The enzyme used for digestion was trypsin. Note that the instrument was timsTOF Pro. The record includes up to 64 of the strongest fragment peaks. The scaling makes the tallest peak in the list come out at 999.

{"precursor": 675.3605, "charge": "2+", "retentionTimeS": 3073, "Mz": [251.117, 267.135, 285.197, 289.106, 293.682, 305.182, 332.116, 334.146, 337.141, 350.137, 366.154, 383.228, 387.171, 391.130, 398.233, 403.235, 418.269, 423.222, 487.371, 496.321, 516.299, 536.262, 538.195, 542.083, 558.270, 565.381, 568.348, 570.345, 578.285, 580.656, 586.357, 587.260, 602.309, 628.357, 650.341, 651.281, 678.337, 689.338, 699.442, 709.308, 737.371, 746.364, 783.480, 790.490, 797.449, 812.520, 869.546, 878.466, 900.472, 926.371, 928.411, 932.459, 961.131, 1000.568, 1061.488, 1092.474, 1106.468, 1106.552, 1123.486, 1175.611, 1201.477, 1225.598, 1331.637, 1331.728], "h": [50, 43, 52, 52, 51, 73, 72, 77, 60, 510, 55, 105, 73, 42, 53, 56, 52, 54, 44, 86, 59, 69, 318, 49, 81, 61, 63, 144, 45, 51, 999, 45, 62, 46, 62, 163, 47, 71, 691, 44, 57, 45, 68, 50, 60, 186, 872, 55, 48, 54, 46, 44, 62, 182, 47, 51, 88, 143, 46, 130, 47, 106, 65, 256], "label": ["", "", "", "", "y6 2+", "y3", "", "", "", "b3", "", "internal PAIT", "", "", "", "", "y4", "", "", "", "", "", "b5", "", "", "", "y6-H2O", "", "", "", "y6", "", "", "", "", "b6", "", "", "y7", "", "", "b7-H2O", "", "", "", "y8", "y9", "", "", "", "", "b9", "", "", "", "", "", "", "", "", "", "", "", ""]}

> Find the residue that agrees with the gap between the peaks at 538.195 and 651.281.
The residue mass of leucine or isoleucine (L/I) is 113.084, which matches the gap of 113.086.

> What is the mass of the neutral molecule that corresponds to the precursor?
In daltons, 1348.706, from (m/z − 1.00728) × 2.

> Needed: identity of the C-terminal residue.
Lysine, K.

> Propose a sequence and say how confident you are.
SDFMGIIPAITGK
Est. probability: 0.99

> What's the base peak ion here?
m/z 586.357 corresponds to y6, i.e. the last 6 residues (PAITGK), charge 1+.

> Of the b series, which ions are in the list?
b3, b5, b6 and b9.

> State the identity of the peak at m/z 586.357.
The annotation at m/z 586.357 is y6, which stands for the last 6 residues (PAITGK), charge 1+.

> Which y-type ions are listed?
y3, y4, y6, y7, y8 and y9.